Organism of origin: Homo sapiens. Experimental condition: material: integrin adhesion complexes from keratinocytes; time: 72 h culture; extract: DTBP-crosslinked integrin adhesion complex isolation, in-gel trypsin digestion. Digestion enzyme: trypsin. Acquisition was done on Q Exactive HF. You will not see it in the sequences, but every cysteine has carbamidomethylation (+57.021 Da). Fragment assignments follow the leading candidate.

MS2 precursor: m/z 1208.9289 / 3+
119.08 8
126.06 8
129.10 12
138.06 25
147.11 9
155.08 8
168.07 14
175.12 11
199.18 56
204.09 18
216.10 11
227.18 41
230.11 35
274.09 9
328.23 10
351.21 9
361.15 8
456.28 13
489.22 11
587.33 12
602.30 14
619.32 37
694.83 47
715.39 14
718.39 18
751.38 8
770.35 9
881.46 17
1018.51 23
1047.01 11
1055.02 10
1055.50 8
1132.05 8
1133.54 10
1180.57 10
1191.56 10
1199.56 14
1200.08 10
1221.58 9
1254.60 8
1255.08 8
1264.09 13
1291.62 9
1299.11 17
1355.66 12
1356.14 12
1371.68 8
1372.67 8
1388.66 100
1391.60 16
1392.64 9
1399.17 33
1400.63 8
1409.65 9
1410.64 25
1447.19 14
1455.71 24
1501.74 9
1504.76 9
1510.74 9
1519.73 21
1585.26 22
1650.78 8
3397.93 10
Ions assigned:
147.11 y1 +K
351.21 y3 +GF
619.32 y6 +GPN
718.39 y7 +V
881.46 y8 +Y
1018.51 y9 +H
1133.54 y10 +D
1291.62 y12 +AS
1388.66 y13 +P
694.83 y13++
1501.74 y14 +I
751.38 y14++
1299.11 y25++
1355.66 y26++ +L
1399.17 y27++ +S
1455.71 y28++ +L
1519.73 y29++ +Q
1585.26 y30++ +M
227.18 b2 +LI
328.23 b3 +T
456.28 b4 +Q
587.33 b5 +M
715.39 b6 +Q
1372.67 b26++
129.10 y1-H2O
602.30 y6-NH3
1254.60 y24-H2O++
1255.08 y24-NH3++
1447.19 y28-NH3++
1510.74 y29-H2O++
199.18 a2
155.08 internal GP
216.10 internal NT
230.11 internal TQ
361.15 internal TQM
489.22 internal TQMQ
Sequences that fit: {"LITQMQLSLAESEASLGNTNIPASDHYVGPNGFK with a sodium ion in place of a proton (+21.982 Da); the site is not settled": "probable, 90%"}
Source protein: Laminin subunit gamma-2 (LAMC2, Q13753) | Residues: 722-755 | Protein's organism: Homo sapiens | Precursor neutral mass: 3623.765 Da